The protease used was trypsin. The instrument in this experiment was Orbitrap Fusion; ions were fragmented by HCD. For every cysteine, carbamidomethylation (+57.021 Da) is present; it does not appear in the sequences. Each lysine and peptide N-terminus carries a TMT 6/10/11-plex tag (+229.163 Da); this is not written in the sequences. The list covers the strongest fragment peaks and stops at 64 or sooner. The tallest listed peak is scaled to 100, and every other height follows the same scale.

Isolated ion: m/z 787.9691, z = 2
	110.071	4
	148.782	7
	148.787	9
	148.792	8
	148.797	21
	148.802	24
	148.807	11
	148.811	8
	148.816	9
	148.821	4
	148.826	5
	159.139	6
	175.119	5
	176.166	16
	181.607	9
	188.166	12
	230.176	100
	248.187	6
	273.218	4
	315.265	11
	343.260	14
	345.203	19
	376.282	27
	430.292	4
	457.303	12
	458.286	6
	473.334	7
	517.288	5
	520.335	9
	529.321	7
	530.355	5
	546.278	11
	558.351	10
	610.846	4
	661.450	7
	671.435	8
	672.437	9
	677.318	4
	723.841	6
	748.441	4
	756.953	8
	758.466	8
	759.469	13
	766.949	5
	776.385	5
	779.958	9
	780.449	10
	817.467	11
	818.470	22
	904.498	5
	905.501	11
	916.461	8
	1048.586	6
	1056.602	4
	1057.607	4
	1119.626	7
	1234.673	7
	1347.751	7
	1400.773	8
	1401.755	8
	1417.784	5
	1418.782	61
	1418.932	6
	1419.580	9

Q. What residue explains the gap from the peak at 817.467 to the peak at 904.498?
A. The interval measures 87.031 and matches serine (S), residue mass 87.032.

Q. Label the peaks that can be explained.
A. 376.282 is y1, 343.260 is b1, 457.303 is b2, 315.265 is a1, 817.467 is y6, 558.351 is b3, 520.335 is y3, 758.466 is b5, 671.435 is b4, 904.498 is y7, 530.355 is a3

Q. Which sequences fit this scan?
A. LNTLSPAEGSK
Probability: 99%

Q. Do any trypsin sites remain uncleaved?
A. Count: 0.

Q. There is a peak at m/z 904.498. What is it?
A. m/z 904.498 is identified as y7, representing the last 7 residues (SPAEGSK), charge 1+.